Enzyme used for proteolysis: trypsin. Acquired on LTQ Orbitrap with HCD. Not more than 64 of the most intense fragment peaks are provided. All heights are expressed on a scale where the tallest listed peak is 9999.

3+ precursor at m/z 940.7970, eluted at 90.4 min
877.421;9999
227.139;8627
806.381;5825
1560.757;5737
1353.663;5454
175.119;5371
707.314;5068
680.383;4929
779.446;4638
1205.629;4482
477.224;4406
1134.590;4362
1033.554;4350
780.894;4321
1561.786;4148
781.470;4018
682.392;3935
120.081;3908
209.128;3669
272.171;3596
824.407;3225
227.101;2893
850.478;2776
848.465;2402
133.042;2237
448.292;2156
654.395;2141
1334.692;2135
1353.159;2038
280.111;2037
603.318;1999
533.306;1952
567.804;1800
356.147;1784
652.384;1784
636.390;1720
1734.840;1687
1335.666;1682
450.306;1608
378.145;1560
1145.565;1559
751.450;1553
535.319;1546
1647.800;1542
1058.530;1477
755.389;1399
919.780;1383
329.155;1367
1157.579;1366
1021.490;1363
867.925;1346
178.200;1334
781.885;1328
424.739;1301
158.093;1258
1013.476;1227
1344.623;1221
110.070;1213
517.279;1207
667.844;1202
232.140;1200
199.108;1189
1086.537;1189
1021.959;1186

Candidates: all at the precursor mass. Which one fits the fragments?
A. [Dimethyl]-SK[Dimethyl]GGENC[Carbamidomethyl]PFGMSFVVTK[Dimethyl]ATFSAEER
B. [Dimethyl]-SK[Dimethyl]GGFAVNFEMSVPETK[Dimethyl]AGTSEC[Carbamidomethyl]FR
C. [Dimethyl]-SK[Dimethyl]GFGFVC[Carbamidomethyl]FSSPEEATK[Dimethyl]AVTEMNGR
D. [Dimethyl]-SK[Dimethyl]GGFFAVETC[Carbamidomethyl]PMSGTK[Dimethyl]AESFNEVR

(C)
Match counts for b and y ions: 2 for A, 3 for B, 26 for C and 6 for D.

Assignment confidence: 90%
Fragment ions:
y1 175.12
y2 232.14
y4 477.22
y6 707.31
y7 806.38
y8 877.42
y9 1033.55
y9²⁺ 517.28
y10 1134.59
y10²⁺ 567.80
y11 1205.63
y11²⁺ 603.32
y12 1334.69
y12²⁺ 667.84
y14 1560.76
y14²⁺ 780.89
y15 1647.80
y15²⁺ 824.41
y16 1734.84
y16²⁺ 867.93
y18²⁺ 1021.49
y24²⁺ 1353.16
b5 533.31
b6 680.38
b7 779.45
b9 1086.54
y1-NH3 158.09
y3-NH3 329.16
y24-NH3²⁺ 1344.62
a6 652.38
a7 751.45
internal-PE-CO 199.11
internal-PE 227.10
internal-PEE 356.15
immonium F 120.08
immonium C(cam) 133.04
y24²⁺ 13C 1353.66